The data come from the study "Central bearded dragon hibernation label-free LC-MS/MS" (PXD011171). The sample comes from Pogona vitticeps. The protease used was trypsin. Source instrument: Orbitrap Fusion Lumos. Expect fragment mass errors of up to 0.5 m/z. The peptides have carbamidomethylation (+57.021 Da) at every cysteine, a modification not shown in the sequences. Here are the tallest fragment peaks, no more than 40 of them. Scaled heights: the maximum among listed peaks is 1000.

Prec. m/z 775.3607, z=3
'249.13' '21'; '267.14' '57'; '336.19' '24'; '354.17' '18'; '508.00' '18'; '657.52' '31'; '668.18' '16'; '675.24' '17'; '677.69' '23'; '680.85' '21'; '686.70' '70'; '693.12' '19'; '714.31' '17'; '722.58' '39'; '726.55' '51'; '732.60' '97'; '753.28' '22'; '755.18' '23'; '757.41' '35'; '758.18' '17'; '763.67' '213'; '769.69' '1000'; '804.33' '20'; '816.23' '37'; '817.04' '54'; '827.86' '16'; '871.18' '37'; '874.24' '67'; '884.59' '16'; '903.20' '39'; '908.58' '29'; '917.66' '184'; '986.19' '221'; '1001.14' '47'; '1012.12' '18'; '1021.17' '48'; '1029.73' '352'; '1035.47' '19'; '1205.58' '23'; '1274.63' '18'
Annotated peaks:
874.24 y16++
917.66 y17++
986.19 y18++
1029.73 y19++
686.70 y19+++
732.60 y20+++
267.14 b2
354.17 b3
753.28 y7-H2O
908.58 y17-H2O++
249.13 b2-H2O
336.19 b3-H2O
769.69 parent-H2O+++
Peptide call: EHSHSDMSAAKERSPEEVAAR (90%)
Mods: none
Chemical formula: C93H150N32O36S
Bond coverage: 5 of 20
Precursor neutral mass: 2323.060 Da
Order taken from the database: D6-R21